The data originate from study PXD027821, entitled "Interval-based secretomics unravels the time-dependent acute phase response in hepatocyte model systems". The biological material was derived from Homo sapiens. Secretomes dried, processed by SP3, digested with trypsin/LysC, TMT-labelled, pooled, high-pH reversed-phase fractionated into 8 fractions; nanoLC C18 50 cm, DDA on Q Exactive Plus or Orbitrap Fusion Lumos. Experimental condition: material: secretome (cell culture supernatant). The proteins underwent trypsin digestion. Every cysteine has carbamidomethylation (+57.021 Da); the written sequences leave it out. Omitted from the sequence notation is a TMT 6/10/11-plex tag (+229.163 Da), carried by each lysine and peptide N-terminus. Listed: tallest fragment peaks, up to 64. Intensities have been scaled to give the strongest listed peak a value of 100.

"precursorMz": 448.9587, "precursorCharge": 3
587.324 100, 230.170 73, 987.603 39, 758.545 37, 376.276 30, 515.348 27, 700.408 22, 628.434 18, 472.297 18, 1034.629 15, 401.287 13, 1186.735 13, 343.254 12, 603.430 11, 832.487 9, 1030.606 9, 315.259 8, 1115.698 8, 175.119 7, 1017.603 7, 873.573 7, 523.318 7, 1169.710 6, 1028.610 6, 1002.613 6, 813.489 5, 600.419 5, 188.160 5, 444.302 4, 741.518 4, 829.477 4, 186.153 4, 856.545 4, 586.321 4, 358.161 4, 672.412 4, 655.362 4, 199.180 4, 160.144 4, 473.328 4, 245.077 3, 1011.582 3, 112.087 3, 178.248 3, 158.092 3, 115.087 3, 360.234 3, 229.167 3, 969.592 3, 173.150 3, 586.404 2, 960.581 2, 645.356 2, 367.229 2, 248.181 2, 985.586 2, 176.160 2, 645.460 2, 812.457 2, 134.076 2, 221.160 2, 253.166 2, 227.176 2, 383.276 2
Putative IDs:
1) LEDLLRK (75%)
2) LEDIIRK (15%)
These differ only by I and L, which have the same mass.
Observed mass: 1343.854 Da
Fragment matches under the best match:
* 112.087 = imm(R-NH3)
* 199.180 = int(LL-CO)
* 227.176 = int(LL)
* 230.170 = cleaved tag
* 245.077 = int(ED)
* 315.259 = a1
* 343.254 = b1
* 358.161 = int(EDL)
* 376.276 = y1
* 383.276 = int(LLR)
* 444.302 = a2
* 472.297 = b2
* 515.348 = y2-NH3
* 587.324 = b3
* 628.434 = y3-NH3
* 645.460 = y3
* 672.412 = a4
* 700.408 = b4
* 741.518 = y4-NH3
* 758.545 = y4
* 813.489 = b5
* 856.545 = y5-NH3
* 873.573 = y5
* 969.592 = b6
* 985.586 = y6-NH3
* 1002.613 = y6